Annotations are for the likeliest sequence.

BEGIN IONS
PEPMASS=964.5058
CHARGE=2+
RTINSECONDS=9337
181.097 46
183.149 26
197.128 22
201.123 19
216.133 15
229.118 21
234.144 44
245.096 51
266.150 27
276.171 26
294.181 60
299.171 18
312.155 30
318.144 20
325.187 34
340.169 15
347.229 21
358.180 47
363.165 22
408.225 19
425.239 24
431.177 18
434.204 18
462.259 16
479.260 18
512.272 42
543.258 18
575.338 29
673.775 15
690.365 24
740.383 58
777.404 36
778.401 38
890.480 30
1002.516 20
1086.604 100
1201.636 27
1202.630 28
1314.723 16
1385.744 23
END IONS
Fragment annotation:
- y2 +SK, 234.144
- y3 +L, 347.229
- y4 +D, 462.259
- y5 +I, 575.338
- y6 +D, 690.365
- y7 +S, 777.404
- y8 +L, 890.480
- y10 +PV, 1086.604
- y11 +D, 1201.636
- y12 +I, 1314.723
- y13 +A, 1385.744
- b2 +M[Oxidation]P, 245.096
- b3 +L, 358.180
- b5 +NA, 543.258
- y2-H2O, 216.133
- b2-CH4SO, 181.097
- b3-CH4SO, 294.181
- b3-H2O, 340.169
- b4-CH4SO, 408.225
- b5-CH4SO, 479.260
- int(PV), 197.128
- int(LS), 201.123
- int(ID), 229.118
- int(LNA), 299.171
- int(DPV), 312.155
- int(PLN), 325.187
- int(IDPV), 425.239
- int(SDID), 431.177
- int(PVLSD), 512.272
- y11 M+1, 1202.630
Possible identities:
* M[Oxidation]PLNAAIDPVLSDIDLSK (confidence 0.99)
Theoretical neutral mass: 1926.9972 Da
Share of listed intensity explained: 77%
Bond coverage: 13 of 17
Protein: DUF2971 domain-containing protein (CT1589, Q8KC37)
Observed mass: 1926.997 Da

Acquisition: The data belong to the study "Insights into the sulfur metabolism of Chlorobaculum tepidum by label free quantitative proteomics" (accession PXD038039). The sample analysed here came from Chlorobaculum tepidum TLS. Sample conditions: material: whole cell lysate; time: 40 hours post incubation. Digested with trypsin. MS2 fragmentation method: HCD.